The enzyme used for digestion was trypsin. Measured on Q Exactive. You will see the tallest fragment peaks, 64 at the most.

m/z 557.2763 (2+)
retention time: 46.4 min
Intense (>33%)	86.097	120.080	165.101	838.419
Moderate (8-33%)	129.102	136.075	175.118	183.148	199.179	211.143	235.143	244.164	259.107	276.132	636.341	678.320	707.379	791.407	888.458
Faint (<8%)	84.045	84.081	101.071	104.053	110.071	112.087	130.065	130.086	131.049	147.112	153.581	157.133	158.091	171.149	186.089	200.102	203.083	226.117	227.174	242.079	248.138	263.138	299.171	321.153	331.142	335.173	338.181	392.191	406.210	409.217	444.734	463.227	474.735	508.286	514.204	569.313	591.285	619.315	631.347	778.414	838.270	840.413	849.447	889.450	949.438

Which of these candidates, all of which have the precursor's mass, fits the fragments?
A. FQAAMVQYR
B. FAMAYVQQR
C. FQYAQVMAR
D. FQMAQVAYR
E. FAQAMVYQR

It is D, FQMAQVAYR. Matched b and y ions stand at 4 for A, 1 for B, 4 for C, 8 for D and 1 for E.

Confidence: high
Peak assignments: 84.045 is immonium Q-NH3, 101.071 is immonium Q, 104.053 is immonium M, 112.087 is immonium R-NH3, 120.080 is immonium F, 136.075 is immonium Y, 158.091 is y1-NH3, 175.118 is y1, 200.102 is int(AQ), 203.083 is int(MA), 248.138 is a2, 259.107 is b2-NH3, 276.132 is b2, 299.171 is int(AQV), 321.153 is y2-NH3, 331.142 is int(QMA), 338.181 is y2, 392.191 is y3-NH3, 409.217 is y3, 508.286 is y4, 619.315 is y5-NH3, 636.341 is y5, 707.379 is y6, 838.419 is y7
Apparently also in the isolation window: LLPLSGAGAGMK/2 at m/z 557.82, with 147.112 is y1, 227.174 is b2, 335.173 is y3, 406.210 is y4, 463.227 is y5, 591.285 is y7, 678.320 is y8, 791.407 is y9, 888.458 is y10